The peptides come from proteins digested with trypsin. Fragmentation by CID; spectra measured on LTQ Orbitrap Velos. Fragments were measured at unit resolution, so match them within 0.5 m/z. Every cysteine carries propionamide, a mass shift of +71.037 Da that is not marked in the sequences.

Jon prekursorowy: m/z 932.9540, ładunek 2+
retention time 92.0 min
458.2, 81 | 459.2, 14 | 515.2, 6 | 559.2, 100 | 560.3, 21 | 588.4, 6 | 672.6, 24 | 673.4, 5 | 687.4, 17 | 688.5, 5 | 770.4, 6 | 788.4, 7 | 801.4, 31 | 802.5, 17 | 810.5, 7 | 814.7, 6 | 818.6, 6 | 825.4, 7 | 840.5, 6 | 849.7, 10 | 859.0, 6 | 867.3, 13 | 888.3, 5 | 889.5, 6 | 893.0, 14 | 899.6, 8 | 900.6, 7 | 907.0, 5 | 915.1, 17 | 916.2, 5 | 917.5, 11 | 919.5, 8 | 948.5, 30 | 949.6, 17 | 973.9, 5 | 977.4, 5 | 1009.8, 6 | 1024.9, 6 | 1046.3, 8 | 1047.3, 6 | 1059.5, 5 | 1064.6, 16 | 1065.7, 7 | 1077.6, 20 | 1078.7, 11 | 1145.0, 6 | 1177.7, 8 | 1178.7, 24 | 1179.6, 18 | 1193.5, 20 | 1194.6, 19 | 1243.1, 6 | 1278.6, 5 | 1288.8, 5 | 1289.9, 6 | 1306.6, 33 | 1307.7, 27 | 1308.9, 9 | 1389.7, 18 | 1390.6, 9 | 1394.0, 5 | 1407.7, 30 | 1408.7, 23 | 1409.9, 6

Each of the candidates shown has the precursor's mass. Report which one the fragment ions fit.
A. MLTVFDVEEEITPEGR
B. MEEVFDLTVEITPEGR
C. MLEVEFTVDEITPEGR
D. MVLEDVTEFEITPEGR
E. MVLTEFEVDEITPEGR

Option D. b and y ions with a match: 11 for A, 12 for B, 13 for C, 16 for D and 13 for E.

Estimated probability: 0.99
Explained peaks: y4 at 458.2, y4 13C at 459.2, y5 at 559.2, b5 at 588.4, y6 at 672.6, y6 13C at 673.4, b6 at 687.4, b6 13C at 688.5, b7-H2O at 770.4, b7 at 788.4, y7 at 801.4, y7 13C at 802.5, a8 at 889.5, b8-H2O at 899.6, b8 at 917.5, y8 at 948.5, y8 13C at 949.6, y9-H2O at 1059.5, b9 at 1064.6, b9 13C at 1065.7, y9 at 1077.6, y9 13C at 1078.7, y10 at 1178.7, y10 13C at 1179.6, b10 at 1193.5, b10 13C at 1194.6, a11 at 1278.6, b11-H2O at 1288.8, b11 at 1306.6, b11 13C at 1307.7, b12-H2O at 1389.7, b12-H2O 13C at 1390.6, b12 at 1407.7, b12 13C at 1408.7